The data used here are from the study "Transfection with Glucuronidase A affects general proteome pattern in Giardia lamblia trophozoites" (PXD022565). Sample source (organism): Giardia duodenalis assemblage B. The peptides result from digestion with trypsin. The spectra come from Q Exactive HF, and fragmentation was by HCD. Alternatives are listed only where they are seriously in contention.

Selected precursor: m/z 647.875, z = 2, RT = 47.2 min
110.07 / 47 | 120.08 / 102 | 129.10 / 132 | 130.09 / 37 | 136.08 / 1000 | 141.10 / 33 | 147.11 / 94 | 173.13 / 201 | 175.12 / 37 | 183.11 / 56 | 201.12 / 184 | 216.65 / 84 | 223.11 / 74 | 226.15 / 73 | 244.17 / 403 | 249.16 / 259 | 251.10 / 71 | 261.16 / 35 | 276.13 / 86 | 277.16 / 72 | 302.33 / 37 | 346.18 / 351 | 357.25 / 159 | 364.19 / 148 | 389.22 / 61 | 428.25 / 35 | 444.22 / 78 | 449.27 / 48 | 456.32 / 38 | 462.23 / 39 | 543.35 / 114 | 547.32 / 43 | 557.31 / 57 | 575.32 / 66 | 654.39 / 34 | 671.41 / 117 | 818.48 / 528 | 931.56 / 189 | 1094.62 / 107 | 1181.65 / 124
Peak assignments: 147.11 -> y_1 +K, 244.17 -> y_2 +P, 357.25 -> y_3 +L, 456.32 -> y_4 +V, 543.35 -> y_5 +S, 671.41 -> y_6 +Q, 818.48 -> y_7 +F, 931.56 -> y_8 +I, 1094.62 -> y_9 +Y, 1181.65 -> y_10 +S, 201.12 -> b_2 +IS, 364.19 -> b_3 +Y, 129.10 -> y_1-H2O, 130.09 -> y_1-NH3, 226.15 -> y_2-H2O, 654.39 -> y_6-NH3, 183.11 -> b_2-H2O, 346.18 -> b_3-H2O, 173.13 -> a_2, 223.11 -> SY-CO internal, 249.16 -> YI-CO internal, 251.10 -> SY internal, 261.16 -> IF internal, 276.13 -> FQ internal, 277.16 -> YI internal, 389.22 -> IFQ internal, 428.25 -> QSVL internal, 462.23 -> FQSV internal, 120.08 -> immonium F, 136.08 -> immonium Y
Likeliest peptide: ISYIFQSVLPK (99%)
Modified residues: none | Calculated mass: 1293.7333 Da | Explained intensity: 90% | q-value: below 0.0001 | Protein match: Dynamin GTPase (QR46_4229, A0A132NNZ5) | Location: 380-390 | Precursor neutral mass: 1293.735 Da | Residues whose order the peaks leave open: none